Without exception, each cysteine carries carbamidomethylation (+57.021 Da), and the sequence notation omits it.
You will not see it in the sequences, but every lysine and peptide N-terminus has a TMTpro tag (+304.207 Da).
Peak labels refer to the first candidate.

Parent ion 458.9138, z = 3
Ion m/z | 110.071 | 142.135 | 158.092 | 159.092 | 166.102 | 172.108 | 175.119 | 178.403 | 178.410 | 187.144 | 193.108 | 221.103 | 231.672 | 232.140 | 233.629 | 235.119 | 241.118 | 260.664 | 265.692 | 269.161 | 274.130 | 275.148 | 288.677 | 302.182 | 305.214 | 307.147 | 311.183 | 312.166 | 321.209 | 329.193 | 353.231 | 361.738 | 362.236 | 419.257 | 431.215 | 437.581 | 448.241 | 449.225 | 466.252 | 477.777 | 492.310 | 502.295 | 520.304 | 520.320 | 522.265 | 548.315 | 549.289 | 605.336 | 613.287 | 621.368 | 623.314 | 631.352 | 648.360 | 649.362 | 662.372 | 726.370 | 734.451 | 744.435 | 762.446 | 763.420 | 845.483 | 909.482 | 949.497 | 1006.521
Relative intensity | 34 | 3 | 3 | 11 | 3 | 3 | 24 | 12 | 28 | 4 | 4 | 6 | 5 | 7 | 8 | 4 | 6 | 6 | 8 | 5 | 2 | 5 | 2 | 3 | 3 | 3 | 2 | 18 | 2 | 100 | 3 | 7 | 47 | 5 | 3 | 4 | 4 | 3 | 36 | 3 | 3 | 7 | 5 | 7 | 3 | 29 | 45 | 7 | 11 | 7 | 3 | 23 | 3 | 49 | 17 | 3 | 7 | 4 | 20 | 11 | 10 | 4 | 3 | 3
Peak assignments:
110.07,immonium H
158.09,y1-NH3+
159.09,immonium W
175.12,y1+
232.14,y2+
233.63,y4++
235.12,int. HP
275.15,y5-CH4SO++
305.21,tag ion
307.15,y5++
311.18,y3-H2O+
312.17,y3-NH3+
329.19,y3+
362.24,b1+
437.58,prec-CH4SO+++
448.24,y4-H2O+
449.23,y4-NH3+
466.25,y4+
520.32,a2+
548.32,b2+
549.29,y5-CH4SO+
613.29,y5+
621.37,a3+
631.35,b3-H2O+
649.36,b3+
662.37,y6-CH4SO+
726.37,y6+
734.45,a4+
744.44,b4-H2O+
762.45,b4+
763.42,y7-CH4SO+
845.48,b5-CH4SO+
909.48,b5+
949.50,y8-CH4SO+
Hits:
1. GWTLM[Oxidation]HPGR (prob. 0.99)
Mods: oxidation on M5 | Elemental formula: C55[13C]7H96N16[15N]2O15S | Monoisotopic mass: 1373.7199 Da | Precursor error: -0.2 ppm | Bond coverage: 8 of 8 | Protein match: Procollagen-lysine,2-oxoglutarate 5-dioxygenase 1 (PLOD1, Q02809) | Taxon: Homo sapiens

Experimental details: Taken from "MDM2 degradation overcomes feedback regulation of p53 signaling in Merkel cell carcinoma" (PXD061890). The sample originates from Homo sapiens. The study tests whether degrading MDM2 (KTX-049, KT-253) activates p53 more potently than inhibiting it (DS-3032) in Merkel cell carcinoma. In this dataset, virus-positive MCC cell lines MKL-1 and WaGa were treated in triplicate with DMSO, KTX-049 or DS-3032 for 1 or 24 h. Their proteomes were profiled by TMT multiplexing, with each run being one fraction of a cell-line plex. Digestion of the proteins employed trypsin. Instrument = Orbitrap Fusion Lumos; fragmentation = HCD.